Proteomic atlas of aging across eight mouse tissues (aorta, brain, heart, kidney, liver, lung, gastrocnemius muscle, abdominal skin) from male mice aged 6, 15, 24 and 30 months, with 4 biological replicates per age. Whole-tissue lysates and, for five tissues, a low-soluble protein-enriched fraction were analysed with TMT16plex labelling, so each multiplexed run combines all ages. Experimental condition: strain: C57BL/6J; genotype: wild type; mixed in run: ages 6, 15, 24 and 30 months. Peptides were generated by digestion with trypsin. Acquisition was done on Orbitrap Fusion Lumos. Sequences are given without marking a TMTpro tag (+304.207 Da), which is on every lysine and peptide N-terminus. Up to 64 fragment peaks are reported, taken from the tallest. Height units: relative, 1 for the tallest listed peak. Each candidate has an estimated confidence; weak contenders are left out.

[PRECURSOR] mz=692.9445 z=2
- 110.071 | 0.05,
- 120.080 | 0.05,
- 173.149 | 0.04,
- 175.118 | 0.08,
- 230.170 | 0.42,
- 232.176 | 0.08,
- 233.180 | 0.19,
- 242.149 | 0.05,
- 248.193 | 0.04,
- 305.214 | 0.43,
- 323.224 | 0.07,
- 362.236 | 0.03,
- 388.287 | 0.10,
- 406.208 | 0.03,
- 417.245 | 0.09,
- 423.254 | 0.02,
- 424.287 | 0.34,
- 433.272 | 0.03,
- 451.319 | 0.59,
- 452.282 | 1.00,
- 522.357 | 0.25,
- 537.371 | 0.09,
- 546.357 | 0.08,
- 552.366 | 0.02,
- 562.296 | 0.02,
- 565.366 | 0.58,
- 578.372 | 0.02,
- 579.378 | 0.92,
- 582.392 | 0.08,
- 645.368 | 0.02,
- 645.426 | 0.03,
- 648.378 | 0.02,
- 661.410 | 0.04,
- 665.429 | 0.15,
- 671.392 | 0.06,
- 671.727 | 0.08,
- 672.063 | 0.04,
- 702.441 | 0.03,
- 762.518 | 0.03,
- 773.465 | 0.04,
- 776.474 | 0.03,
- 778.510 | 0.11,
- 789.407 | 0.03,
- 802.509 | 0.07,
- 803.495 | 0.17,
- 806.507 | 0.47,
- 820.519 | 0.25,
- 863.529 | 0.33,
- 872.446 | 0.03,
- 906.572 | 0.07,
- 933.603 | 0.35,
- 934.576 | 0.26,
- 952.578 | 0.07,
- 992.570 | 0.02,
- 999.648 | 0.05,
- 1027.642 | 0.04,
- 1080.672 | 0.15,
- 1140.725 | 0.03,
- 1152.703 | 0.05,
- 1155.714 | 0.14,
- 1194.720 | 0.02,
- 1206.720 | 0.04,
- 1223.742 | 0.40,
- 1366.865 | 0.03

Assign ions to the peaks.
mz,ion
451.32,y1
522.36,y2
579.38,y3
820.52,y5
933.60,y6
452.28,b1
565.37,b2
806.51,b4
863.53,b5
803.50,y5-NH3
424.29,a1
537.37,a2
665.43,a3
778.51,a4
242.15,int. LQ
120.08,immonium F
305.21,tag ion

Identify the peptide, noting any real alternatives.
FLQLGAK [highly likely]

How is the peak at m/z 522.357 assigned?
m/z 522.357 corresponds to y2, i.e. the last 2 residues (AK), charge 1+.

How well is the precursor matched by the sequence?
From the calculated m/z, 692.9440, an error of +0.7 ppm follows.